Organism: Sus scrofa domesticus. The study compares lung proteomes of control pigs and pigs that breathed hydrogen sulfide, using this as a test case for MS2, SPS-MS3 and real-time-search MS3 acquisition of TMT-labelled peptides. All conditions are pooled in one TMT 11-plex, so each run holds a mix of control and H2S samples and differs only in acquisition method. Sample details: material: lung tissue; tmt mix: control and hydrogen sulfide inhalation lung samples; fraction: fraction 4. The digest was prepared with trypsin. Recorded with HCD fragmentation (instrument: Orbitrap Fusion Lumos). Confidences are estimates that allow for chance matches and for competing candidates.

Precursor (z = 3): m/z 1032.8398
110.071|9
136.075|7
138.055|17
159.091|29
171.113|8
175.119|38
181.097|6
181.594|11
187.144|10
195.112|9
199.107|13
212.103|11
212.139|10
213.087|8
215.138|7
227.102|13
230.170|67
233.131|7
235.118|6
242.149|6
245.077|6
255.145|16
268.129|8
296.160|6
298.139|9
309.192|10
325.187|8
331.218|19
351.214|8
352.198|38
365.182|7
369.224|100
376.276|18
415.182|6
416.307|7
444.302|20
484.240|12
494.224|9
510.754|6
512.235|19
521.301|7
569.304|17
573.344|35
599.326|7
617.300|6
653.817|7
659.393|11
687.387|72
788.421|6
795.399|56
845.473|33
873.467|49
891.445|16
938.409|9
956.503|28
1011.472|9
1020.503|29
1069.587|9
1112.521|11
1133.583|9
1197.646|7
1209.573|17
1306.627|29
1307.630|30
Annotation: 159.09 [immonium W], 171.11 [internal PT-CO], 175.12 [y(1)], 181.10 [internal PT-H2O], 187.14 [internal TL-CO], 195.11 [internal PP], 199.11 [internal PT], 215.14 [internal TL], 227.10 [internal EP], 230.17 [cleaved tag], 242.15 [internal LQ], 245.08 [internal DE], 255.15 [y(2)-NH3], 296.16 [internal PPT], 298.14 [internal EAP], 331.22 [b(1)], 351.21 [y(3)-H2O], 352.20 [y(3)-NH3], 369.22 [y(3)], 415.18 [internal PTSE], 416.31 [a(2)], 444.30 [b(2)], 512.24 [internal PPTSE], 569.30 [y(5)], 573.34 [b(3)], 653.82 [y(12)++], 659.39 [a(4)], 687.39 [b(4)], 795.40 [y(7)], 845.47 [a(5)], 873.47 [b(5)], 956.50 [b(6)-CH4SO], 1011.47 [y(9)], 1020.50 [b(6)], 1069.59 [b(7)-CH4SO], 1112.52 [y(10)], 1133.58 [b(7)], 1197.65 [b(8)-CH4SO], 1209.57 [y(11)], 1306.63 [y(12)], 1307.63 [y(12) isotope]
Putative peptide: (tmt)-TLENWM(ox)LQTLDEAPPTSEPEAEPPR
Confidence in the match: 99%
Modifications: a TMT 6/10/11-plex tag on the N-terminus and oxidation on M6; Mass error: +0.5 ppm; Explained intensity: 81%; Residues the ladder does not order: Q8-A13, S17-E18, P19-E20, A21-E22